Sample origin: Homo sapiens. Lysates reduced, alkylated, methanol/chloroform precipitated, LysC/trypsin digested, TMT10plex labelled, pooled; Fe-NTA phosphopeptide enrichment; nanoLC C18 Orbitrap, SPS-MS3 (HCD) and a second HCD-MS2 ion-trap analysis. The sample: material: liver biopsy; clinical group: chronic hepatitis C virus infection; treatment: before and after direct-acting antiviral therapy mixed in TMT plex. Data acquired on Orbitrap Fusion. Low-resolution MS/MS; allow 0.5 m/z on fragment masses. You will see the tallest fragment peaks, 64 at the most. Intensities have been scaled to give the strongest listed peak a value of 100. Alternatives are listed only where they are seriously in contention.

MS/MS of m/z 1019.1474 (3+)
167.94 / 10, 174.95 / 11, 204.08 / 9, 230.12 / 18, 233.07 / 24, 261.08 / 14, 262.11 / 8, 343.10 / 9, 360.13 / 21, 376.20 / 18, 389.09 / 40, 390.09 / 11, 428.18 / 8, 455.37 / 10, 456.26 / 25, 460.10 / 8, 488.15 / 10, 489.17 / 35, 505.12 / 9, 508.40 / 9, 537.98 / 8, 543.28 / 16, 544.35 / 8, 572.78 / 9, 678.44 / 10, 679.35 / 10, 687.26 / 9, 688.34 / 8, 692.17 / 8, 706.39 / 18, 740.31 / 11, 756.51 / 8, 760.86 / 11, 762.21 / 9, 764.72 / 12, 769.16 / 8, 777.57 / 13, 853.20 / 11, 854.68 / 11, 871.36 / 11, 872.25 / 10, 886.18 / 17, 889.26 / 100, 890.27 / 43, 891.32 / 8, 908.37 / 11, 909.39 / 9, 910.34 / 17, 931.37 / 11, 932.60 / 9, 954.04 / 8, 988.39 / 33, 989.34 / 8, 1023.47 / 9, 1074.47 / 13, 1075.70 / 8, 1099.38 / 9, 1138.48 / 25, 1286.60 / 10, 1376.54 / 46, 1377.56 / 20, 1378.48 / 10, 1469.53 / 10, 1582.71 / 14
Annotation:
174.95  y1 +R
360.13  y4 +GGA
489.17  y5 +E
889.26  y9
988.39  y10 +V
1376.54  y13 +PYQ
886.18  y16²⁺ +NS[+79.9663]L
456.26  b2 +[+229.1629]-LL
543.28  b3 +S
706.39  b4 +Y
1023.47  b7 +M[+15.9949]GL
1138.48  b8 +D
871.36  y9-H2O
1099.38  y11-NH3
428.18  a2
343.10  b1 or y4-NH3
910.34  b6 or y17-H3PO4²⁺
890.27  y9 13C
989.34  y10 13C
1377.56  y13 13C
Best candidate: [+229.1629]-LLSYM[+15.9949]GLDFNS[+79.9663]LPYQVPTSDEGGAR - 98%
PTMs: a TMT 6/10/11-plex tag on the N-terminus, oxidation on M5 and phosphorylation on S11
Chemical formula: C129[13C]4H205N31[15N]O46PS
Calculated monoisotopic mass: 3054.4249 Da
Matched intensity: 49%
Bond coverage: 12 of 24
Protein: Calcium-binding and coiled-coil domain-containing protein 2 (CALCOCO2, Q13137)
Position in protein: 345-369
Protein's organism: Homo sapiens
Observed mass: 3054.420 Da
Residues the ladder does not order: L1-L2, M5-L7, N10-L12, P13-Q15, P17-D20, G22-A24